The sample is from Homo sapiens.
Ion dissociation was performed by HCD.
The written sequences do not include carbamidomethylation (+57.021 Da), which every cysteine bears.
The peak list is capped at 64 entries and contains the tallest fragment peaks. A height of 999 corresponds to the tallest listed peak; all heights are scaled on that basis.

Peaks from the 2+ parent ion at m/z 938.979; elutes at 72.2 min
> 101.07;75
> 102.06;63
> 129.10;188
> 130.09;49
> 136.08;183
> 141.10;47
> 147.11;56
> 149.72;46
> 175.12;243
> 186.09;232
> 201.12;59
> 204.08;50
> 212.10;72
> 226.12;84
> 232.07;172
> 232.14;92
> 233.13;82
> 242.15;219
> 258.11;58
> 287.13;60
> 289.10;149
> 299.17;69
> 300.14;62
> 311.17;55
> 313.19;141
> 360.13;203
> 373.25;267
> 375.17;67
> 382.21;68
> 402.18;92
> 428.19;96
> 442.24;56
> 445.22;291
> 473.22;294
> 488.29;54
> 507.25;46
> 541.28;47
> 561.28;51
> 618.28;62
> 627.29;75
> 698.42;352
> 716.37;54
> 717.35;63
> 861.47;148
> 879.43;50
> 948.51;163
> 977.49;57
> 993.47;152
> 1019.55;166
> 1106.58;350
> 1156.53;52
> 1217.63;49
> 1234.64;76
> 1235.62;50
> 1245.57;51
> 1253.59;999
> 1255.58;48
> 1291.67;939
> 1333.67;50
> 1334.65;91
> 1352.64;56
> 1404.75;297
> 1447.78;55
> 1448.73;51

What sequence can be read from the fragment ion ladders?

For precursor m/z 938.979 and charge 2+: neutral mass 1875.943 Da.

y series (read from the C-terminus; start 19.018, water plus a proton):
y1 175.12: +156.10 = R
y3 373.25: +198.13 = tentatively V + V
y4 488.29: +115.04 = D
y6 698.42: +210.13 = a gap that could be L/I + P
y7 861.47: +163.05 = Y
y8 948.51: +87.04 = S
y9 1019.55: +71.04 = A
y10 1106.58: +87.03 = S
y11 1234.64: +128.06 = Q
y12 1291.67: +57.03 = G
y13 1404.75: +113.08 = L/I
From the last y ion up to MH+: 472.20 = a gap, left open

b-ion series, N-terminus onward, starting at 1.007 (a proton):
b2 232.07: +231.06 = a gap that could be A + C(+57.02)
b? 360.13: +128.06 = a gap that could be Q, or A + G
b? 473.22: +113.09 = L/I

These steps get as far as [gap 231.06][gap 128.06]LLGQSASY[gap 210.13]D[gap 198.13]R, leaving the gaps open. L stands for leucine or isoleucine, which have the same mass.

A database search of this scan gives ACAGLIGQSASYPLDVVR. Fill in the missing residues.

231.06 = AC(+57.02) (calculated 231.068)
128.06 = AG (calculated 128.059)
210.13 = PL (calculated 210.137)
198.13 = VV (calculated 198.137)
The peptide's calculated mass is 1875.951 Da.

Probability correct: 99%
Matched peaks: imm Q = 101.07, imm Y = 136.08, y1 = 175.12, GQ internal = 186.09, b2 = 232.07, AGL internal = 242.15, QSA internal = 287.13, CAG internal = 289.10, IGQ internal = 299.17, b4 = 360.13, y3 = 373.25, CAGL internal = 402.18, a5 = 445.22, b5 = 473.22, y4 = 488.29, y6 = 698.42, y7 = 861.47, y8 = 948.51, y9 = 1019.55, y10 = 1106.58, y11-NH3 = 1217.63, y11 = 1234.64, y12 = 1291.67, y13 = 1404.75